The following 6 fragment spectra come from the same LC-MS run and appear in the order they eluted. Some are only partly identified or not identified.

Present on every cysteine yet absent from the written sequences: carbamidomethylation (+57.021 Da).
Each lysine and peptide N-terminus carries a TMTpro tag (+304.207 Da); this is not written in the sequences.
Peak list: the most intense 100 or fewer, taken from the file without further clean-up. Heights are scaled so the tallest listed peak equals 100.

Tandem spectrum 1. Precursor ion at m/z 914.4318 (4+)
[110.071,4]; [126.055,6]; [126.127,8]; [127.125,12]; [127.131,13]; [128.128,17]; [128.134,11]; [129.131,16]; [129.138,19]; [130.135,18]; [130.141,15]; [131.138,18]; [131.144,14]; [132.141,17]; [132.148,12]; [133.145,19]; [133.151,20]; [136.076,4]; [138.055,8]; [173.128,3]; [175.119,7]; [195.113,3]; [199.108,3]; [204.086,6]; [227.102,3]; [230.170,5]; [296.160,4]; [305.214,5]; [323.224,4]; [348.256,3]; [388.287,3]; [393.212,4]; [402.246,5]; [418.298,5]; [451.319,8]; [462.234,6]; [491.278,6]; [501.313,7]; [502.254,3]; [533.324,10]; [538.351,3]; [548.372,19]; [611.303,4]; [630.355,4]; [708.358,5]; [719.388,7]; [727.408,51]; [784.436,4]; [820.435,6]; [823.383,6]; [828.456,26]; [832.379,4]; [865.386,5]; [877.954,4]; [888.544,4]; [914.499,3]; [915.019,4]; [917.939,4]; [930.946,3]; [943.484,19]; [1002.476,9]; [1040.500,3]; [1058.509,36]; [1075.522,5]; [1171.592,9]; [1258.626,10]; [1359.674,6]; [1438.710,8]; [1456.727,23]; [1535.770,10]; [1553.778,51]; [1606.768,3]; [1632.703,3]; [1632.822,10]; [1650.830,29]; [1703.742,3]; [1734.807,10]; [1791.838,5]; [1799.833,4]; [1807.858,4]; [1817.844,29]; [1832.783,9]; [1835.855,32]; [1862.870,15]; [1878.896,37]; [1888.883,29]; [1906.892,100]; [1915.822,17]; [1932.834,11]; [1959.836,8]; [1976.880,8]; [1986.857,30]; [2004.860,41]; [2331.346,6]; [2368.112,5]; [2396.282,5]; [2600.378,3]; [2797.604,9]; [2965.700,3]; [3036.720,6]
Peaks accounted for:
- 1906.892: b16-H3PO4+
- 727.408: y6+
- 1553.778: y14+
- 2004.860: b16+
- 1058.509: y9+
- 1835.855: b15-H3PO4+
- 1986.857: b16-H2O+
- 1650.830: y15+
- 828.456: y7+
- 1456.727: y13+
- 133.151: tag reporter
- 943.484: y8+
- 129.138: tag reporter
- 133.145: tag reporter
- 130.135: tag reporter
- 131.138: tag reporter
- 132.141: tag reporter
- 1915.822: b15-H2O+
- 128.128: tag reporter
- 129.131: tag reporter
- 130.141: tag reporter
- 131.144: tag reporter
- 127.131: tag reporter
- 127.125: tag reporter
- 132.148: tag reporter
- 128.134: tag reporter
- 1535.770: y14-H2O+
- 1632.822: y15-H2O+
- 1258.626: y11+
- 533.324: b2+
- 1734.807: b14-H3PO4+
- 1832.783: b14+
- 1002.476: b17-H3PO4++
- 1171.592: y10+
- 1976.880: a16+
- 1438.710: y13-H2O+
- 126.127: tag reporter
- 719.388: b4+
- 175.119: y1+
- 501.313: y4+
- 1359.674: y12+
- 820.435: b5+
- 418.298: b1+
- 305.214: intact tag
- 402.246: y3+
- 1075.522: b8-H3PO4+
- 611.303: PPTSID internal
- 393.212: PPPT internal
- 630.355: y5+
- 296.160: PPT internal
- 195.113: PP internal
- 199.108: PT internal
- 1632.703: b12+
- 1703.742: b13+
- 227.102: PE internal
- 1040.500: y9-H2O+
Top hit: LDGETAS[Phospho]DSESRAETAPPPTSIDDTPEVLNR
Confidence: likely, 65%
Other contenders: LDGETASDS[Phospho]ESRAETAPPPTSIDDTPEVLNR [unlikely, 20%]; LDGETASDSES[Phospho]RAETAPPPTSIDDTPEVLNR [unlikely, 10%]
The peaks do not settle the modification site.
Species: Rattus norvegicus

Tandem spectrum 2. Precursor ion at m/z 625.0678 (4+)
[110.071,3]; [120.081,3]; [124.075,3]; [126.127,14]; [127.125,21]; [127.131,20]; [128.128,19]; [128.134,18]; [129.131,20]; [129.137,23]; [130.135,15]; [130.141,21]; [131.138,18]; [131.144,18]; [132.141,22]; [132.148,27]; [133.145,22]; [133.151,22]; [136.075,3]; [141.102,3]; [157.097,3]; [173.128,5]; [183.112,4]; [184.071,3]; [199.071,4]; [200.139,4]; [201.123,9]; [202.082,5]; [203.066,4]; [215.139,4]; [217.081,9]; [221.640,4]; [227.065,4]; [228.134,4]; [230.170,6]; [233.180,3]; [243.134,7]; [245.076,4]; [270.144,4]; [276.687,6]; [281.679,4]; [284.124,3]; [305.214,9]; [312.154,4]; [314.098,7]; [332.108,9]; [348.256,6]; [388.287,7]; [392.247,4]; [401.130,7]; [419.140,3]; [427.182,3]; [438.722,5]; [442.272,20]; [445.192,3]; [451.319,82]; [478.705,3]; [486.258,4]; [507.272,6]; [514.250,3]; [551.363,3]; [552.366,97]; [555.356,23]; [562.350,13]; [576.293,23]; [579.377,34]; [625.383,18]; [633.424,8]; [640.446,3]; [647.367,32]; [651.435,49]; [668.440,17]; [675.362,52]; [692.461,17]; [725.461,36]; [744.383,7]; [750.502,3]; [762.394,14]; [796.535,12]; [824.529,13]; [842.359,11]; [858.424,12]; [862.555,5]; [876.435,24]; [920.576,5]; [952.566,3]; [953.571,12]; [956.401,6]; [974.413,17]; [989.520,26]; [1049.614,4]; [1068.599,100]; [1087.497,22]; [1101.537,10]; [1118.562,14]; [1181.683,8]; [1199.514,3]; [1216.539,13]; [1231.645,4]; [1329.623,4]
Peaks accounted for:
- 552.366: y2+
- 451.319: y1+
- 675.362: b4-H3PO4+
- 651.435: y3+
- 132.148: tag reporter
- 989.520: b7-H3PO4+
- 876.435: b6-H3PO4+
- 576.293: b3-H3PO4+
- 129.137: tag reporter
- 132.141: tag reporter
- 133.145: tag reporter
- 1087.497: b7+
- 133.151: tag reporter
- 127.125: tag reporter
- 130.141: tag reporter
- 129.131: tag reporter
- 127.131: tag reporter
- 128.128: tag reporter
- 131.138: tag reporter
- 131.144: tag reporter
- 128.134: tag reporter
- 974.413: b6+
- 130.135: tag reporter
- 1118.562: b8-H3PO4+
- 126.127: tag reporter
- 762.394: b5-H3PO4+
- 1216.539: b8+
- 842.359: b5-H2O+
- 201.123: LS internal
- 217.081: SE internal
- 305.214: intact tag
- 332.108: SED internal
- 633.424: y3-H2O+
- 243.134: LE internal
- 314.098: SED-H2O internal
- 956.401: b6-H2O+
- 507.272: b2+
- 276.687: y2++
- 202.082: SN internal
- 173.128: LS-CO internal
- 203.066: DS internal
- 1231.645: b9-H3PO4+
- 215.139: LE-CO internal
- 392.247: b1+
- 227.065: ED-H2O internal
- 245.076: ED internal
- 200.139: NL-CO internal
- 199.071: SE-H2O internal
- 1329.623: b9+
- 183.112: LS-H2O internal
- 228.134: NL internal
- 445.192: LSED internal
- 1199.514: b8-NH3+
- 184.071: SN-H2O internal
- 750.502: y4+
- 419.140: SEDS internal
- 952.566: y6+
Top hit: SDS[Phospho]VSNLELSEDSVVTK
Confidence: confident, 99%
Other contenders: none close
Monoisotopic mass: 2496.2493 Da
Bond coverage: 11 of 16
Residues the ladder does not order: S3-N6, S10-E11, D12-S13
Probable second peptide in the scan: HLLGVEDLLQK [z=3] - b2+ 555.356, y2+ 579.377, b3+ 668.440, y3+ 692.461, b4+ 725.461, b5+ 824.529, y5+ 920.576, b6+ 953.571, y6+ 1049.614, b7+ 1068.599, b8+ 1181.683

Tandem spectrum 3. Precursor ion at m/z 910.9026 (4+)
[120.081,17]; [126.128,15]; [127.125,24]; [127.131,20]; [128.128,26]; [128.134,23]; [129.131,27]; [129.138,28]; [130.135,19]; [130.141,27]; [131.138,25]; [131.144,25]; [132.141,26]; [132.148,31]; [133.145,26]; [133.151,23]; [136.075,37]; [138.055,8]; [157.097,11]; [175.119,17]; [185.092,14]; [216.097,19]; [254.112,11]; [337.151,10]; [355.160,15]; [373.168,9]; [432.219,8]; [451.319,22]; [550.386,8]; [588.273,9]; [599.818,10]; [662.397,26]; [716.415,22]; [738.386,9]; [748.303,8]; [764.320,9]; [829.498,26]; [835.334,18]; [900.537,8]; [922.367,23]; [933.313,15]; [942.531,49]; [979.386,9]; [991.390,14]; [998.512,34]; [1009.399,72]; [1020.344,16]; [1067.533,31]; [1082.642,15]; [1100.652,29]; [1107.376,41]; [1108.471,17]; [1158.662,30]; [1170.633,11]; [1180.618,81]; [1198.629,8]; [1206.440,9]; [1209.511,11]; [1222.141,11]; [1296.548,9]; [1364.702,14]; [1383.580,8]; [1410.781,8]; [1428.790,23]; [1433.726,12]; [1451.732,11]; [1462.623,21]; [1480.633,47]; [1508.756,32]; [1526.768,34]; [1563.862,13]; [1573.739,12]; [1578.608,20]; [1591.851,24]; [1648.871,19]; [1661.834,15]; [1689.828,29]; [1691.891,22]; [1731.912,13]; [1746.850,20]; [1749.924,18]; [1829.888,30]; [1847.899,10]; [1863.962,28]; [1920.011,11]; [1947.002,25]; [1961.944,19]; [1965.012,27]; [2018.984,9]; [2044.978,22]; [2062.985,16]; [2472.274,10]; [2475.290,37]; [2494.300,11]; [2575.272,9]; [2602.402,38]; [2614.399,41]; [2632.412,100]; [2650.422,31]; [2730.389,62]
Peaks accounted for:
- 1180.618: b7-H2O+
- 1009.399: y9-H3PO4+
- 1480.633: y14-H3PO4+
- 1107.376: y9+
- 136.075: imm. Y
- 998.512: b5+
- 1526.768: b11+
- 1508.756: b11-H2O+
- 132.148: tag reporter
- 1067.533: b6-H2O+
- 1829.888: b14-H2O+
- 1100.652: b7-H3PO4+
- 1689.828: b12+
- 129.138: tag reporter
- 1863.962: b15-H3PO4+
- 129.131: tag reporter
- 130.141: tag reporter
- 1965.012: b16-H3PO4+
- 133.145: tag reporter
- 829.498: b4-H3PO4+
- 128.128: tag reporter
- 132.141: tag reporter
- 131.138: tag reporter
- 131.144: tag reporter
- 127.125: tag reporter
- 1591.851: b12-H3PO4+
- 133.151: tag reporter
- 1428.790: b11-H3PO4+
- 922.367: y8-H3PO4+
- 128.134: tag reporter
- 2044.978: b16-H2O+
- 716.415: b3-H3PO4+
- 1578.608: y14+
- 1746.850: b13+
- 127.131: tag reporter
- 130.135: tag reporter
- 1648.871: b13-H3PO4+
- 1961.944: b15+
- 216.097: TN internal
- 835.334: y7-H3PO4+
- 1749.924: b14-H3PO4+
- 1108.471: y10-H3PO4+
- 175.119: y1+
- 1020.344: y8+
- 2062.985: b16+
- 126.128: tag reporter
- 933.313: y7+
- 1661.834: a12+
- 1364.702: b9-H2O+
- 185.092: PS internal
- 1209.511: y11-H3PO4+
- 157.097: PS-CO internal
- 1170.633: a7+
- 1451.732: b10-H2O+
- 599.818: b7++
- 1847.899: b14+
- 588.273: y5-H3PO4+
- 1206.440: y10+
- 373.168: TPSS internal
- 1296.548: y12-H3PO4+
- 1198.629: b7+
- 748.303: y6-H3PO4+
- 1383.580: y13-H3PO4+
- 900.537: b5-H3PO4+
- 432.219: y3+
Top hit: RWS[Phospho]LASLPSSGYGTNTPSSTVSSSCS[Phospho]SQER
Confidence: possible, 50%
Other contenders: RWS[Phospho]LASLPSSGYGTNTPSSTVSSSCSS[Phospho]QER [possible, 45%]
The peaks do not settle the modification site.

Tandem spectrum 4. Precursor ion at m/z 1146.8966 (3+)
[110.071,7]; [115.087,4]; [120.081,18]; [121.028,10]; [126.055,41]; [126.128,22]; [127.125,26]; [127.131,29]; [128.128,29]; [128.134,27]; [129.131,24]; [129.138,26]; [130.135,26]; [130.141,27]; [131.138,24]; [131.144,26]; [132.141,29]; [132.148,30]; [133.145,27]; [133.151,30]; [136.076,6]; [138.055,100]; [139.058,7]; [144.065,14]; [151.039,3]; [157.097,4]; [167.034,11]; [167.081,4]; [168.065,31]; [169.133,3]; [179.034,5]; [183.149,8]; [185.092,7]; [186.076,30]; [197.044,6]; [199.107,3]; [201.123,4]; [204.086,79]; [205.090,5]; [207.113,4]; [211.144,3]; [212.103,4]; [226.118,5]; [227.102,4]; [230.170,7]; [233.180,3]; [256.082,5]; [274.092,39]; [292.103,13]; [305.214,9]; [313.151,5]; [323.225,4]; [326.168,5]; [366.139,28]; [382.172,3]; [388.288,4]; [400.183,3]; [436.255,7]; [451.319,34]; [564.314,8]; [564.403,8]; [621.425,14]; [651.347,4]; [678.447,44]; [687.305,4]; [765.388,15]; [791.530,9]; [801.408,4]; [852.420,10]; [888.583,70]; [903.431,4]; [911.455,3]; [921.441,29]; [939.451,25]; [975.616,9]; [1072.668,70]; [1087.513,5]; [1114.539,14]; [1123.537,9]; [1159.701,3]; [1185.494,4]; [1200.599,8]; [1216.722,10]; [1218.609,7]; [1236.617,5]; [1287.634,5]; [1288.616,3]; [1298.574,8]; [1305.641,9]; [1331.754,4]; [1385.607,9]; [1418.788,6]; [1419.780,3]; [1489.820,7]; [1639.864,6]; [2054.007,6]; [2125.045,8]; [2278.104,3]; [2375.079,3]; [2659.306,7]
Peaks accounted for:
- 888.583: y6+
- 1072.668: y8+
- 678.447: y4+
- 451.319: y1+
- 133.151: tag reporter
- 132.148: tag reporter
- 127.131: tag reporter
- 921.441: b6-H2O+
- 128.128: tag reporter
- 132.141: tag reporter
- 133.145: tag reporter
- 128.134: tag reporter
- 130.141: tag reporter
- 130.135: tag reporter
- 131.144: tag reporter
- 127.125: tag reporter
- 129.138: tag reporter
- 939.451: b6+
- 131.138: tag reporter
- 129.131: tag reporter
- 126.128: tag reporter
- 120.081: imm. F
- 765.388: b4+
- 621.425: y3+
- 852.420: b5+
- 1216.722: y10+
- 1385.607: b10-H2O+
- 1305.641: b10-H3PO4+
- 305.214: intact tag
- 975.616: y7+
- 1123.537: b8+
- 791.530: y5+
- 564.314: b2+
- 564.403: y2+
- 183.149: PL-CO internal
- 185.092: SP internal
- 436.255: b1+
- 1218.609: b9-H2O+
- 1489.820: y13+
- 1418.788: y12+
- 1236.617: b9+
- 313.151: PNT internal
- 651.347: b3+
- 157.097: SP-CO internal
- 201.123: SI internal
- 1331.754: y11+
- 212.103: PN internal
- 167.081: SP-H2O internal
- 400.183: PNTS internal
- 1419.780: y12+ M+1
- 211.144: PL internal
- 911.455: a6+
- 1159.701: y9+
Top hit: MQSNSSPSIS[Phospho]PNTSFASDGSPSPLGGLK
Confidence: likely, 80%
Other contenders: MQSNSSPSISPNTS[Phospho]FASDGSPSPLGGLK [unlikely, 5%]
The peaks do not settle the modification site.

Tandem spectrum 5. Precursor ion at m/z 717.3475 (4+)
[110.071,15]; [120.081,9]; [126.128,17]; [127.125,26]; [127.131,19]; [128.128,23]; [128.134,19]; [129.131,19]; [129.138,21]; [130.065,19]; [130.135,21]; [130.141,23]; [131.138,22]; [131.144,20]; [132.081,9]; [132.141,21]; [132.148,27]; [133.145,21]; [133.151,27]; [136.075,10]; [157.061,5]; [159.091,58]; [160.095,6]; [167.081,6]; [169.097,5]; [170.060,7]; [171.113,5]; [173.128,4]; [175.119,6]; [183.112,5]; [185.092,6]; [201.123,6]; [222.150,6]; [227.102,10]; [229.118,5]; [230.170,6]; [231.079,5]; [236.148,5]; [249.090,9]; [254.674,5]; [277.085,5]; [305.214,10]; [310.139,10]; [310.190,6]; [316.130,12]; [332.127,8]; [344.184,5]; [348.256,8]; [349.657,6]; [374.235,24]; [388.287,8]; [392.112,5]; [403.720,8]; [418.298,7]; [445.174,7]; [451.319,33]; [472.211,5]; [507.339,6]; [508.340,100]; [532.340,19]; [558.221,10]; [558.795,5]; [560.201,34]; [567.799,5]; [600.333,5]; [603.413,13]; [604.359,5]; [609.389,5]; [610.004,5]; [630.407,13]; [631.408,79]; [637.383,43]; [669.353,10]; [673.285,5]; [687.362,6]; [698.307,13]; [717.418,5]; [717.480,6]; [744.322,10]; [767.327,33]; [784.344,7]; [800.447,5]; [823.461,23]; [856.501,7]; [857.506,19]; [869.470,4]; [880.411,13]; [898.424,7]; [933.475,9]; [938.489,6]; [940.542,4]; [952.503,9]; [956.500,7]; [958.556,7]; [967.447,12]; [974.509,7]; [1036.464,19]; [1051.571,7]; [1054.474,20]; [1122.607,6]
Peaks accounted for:
- 508.340: y2+
- 159.091: imm. W
- 637.383: y3+
- 560.201: PAM[Oxidation]ED internal
- 451.319: y1+
- 767.327: b4-H2O+
- 132.148: tag reporter
- 133.151: tag reporter
- 127.125: tag reporter
- 128.128: tag reporter
- 130.141: tag reporter
- 823.461: y4+
- 131.138: tag reporter
- 132.141: tag reporter
- 133.145: tag reporter
- 130.135: tag reporter
- 129.138: tag reporter
- 131.144: tag reporter
- 1054.474: b7-H2O+
- 128.134: tag reporter
- 129.131: tag reporter
- 127.131: tag reporter
- 126.128: tag reporter
- 698.307: b3+
- 880.411: b5-H2O+
- 967.447: b6-H2O+
- 316.130: EW internal
- 227.102: PE internal
- 305.214: intact tag
- 249.090: M[Oxidation]E-CO internal
- 952.503: y5+
- 403.720: y4-NH3++
- 898.424: b5+
- 974.509: b7-H3PO4+
- 445.174: EWE internal
- 1051.571: y6+
- 310.190: y3-H2O++
- 185.092: SP internal
- 1122.607: y7+
- 201.123: SL internal
- 160.095: imm. W M+1
- 167.081: SP-H2O internal
- 687.362: b4-H3PO4+
- 392.112: M[Oxidation]ED internal
- 600.333: b3-H3PO4+
- 472.211: b1+
- 277.085: M[Oxidation]E internal
- 254.674: y2++
- 229.118: DL internal
- 673.285: PAM[Oxidation]EDL internal
- 183.112: SL-H2O internal
- 800.447: b5-H3PO4+
- 171.113: AV internal
- 169.097: PA internal
- 173.128: SL-CO internal
Top hit: S[Phospho]PESLSSPAM[Oxidation]EDLAVEWEGK
Confidence: confident, 99%
Other contenders: none close
Monoisotopic mass: 2865.3641 Da
Bond coverage: 10 of 19
Residues the ladder does not order: P2-E3, S4-L5, S6-L13

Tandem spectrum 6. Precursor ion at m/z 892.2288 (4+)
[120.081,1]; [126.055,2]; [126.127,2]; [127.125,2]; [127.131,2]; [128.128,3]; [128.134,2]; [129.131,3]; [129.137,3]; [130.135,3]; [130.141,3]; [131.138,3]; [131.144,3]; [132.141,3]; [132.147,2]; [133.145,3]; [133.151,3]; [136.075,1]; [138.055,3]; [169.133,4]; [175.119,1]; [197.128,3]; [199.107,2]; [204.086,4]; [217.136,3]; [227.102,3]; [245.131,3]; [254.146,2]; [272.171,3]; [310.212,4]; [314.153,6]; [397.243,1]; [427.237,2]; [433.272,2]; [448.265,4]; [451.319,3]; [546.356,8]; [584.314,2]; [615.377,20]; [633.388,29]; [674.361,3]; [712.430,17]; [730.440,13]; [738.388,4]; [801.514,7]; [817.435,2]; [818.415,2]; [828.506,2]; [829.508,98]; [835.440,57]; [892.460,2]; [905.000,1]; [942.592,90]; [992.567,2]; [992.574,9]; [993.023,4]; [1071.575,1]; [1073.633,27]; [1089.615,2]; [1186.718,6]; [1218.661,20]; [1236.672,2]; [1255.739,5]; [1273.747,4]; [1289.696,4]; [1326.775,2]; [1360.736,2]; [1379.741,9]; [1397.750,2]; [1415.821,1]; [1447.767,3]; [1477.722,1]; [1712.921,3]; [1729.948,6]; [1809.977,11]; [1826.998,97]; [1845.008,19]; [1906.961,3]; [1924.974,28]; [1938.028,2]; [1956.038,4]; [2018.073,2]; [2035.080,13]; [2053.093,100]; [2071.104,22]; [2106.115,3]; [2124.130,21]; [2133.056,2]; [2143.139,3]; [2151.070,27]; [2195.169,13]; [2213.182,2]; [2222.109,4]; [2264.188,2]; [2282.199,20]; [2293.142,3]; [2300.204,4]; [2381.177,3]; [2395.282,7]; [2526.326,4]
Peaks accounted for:
- 2053.093: y21-H3PO4+
- 829.508: b6+
- 1826.998: y19-H3PO4+
- 942.592: b7+
- 835.440: y9+
- 633.388: b4+
- 1924.974: y19+
- 1073.633: b8+
- 2151.070: y21+
- 2124.130: y22-H3PO4+
- 615.377: b4-H2O+
- 2282.199: y24-H3PO4+
- 712.430: b5-H2O+
- 730.440: b5+
- 2195.169: y23-H3PO4+
- 1379.741: y15-H3PO4+
- 546.356: b3+
- 801.514: a6+
- 2395.282: y25-H3PO4+
- 1729.948: y18-H3PO4+
- 1186.718: b9+
- 1255.739: b10-H2O+
- 738.388: y8+
- 448.265: PPPR internal
- 2222.109: y22+
- 169.133: PV-CO internal
- 1956.038: y20-H3PO4+
- 1273.747: b10+
- 2526.326: y26-H3PO4+
- 310.212: PVL internal
- 1906.961: y19-H2O+
- 129.131: tag reporter
- 245.131: LM internal
- 227.102: PE internal
- 133.151: tag reporter
- 133.145: tag reporter
- 217.136: LM-CO internal
- 272.171: y2+
- 197.128: PV internal
- 130.141: tag reporter
- 131.138: tag reporter
- 128.128: tag reporter
- 132.141: tag reporter
- 2293.142: y23+
- 129.137: tag reporter
- 130.135: tag reporter
- 674.361: PEPPPR internal
- 131.144: tag reporter
- 199.107: PE-CO internal
- 128.134: tag reporter
- 126.127: tag reporter
- 127.131: tag reporter
- 817.435: y9-H2O+
- 2133.056: y21-H2O+
- 433.272: b2+
- 818.415: y9-NH3+
- 127.125: tag reporter
- 132.147: tag reporter
- 1326.775: b11-H2O+
- 584.314: y6+
- 1415.821: b12+
- 175.119: y1+
- 1477.722: y15+
- 397.243: LSPV internal
Top hit: GALSPVLMLSAAPEPPPRPPPALS[Phospho]PPGPGSAPR
Confidence: confident, 99%
Other contenders: none close
Monoisotopic mass: 3564.8853 Da
Bond coverage: 18 of 32
Species: Rattus norvegicus
Residues the ladder does not order: G1-A2, P13-E14, P15-R18, P19-S24, P26-G27, P28-A31

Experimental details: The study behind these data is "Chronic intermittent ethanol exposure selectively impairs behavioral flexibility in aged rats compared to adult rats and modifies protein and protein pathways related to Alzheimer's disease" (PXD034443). This one is from Rattus norvegicus. The sample: material: hippocampus; time: aged (70 weeks old at start); extract: phosphopeptide enrichment; tmt mix: ethanol gavage and water gavage rats; fraction: 4. Proteolysis: trypsin. Instrument | Q Exactive HF.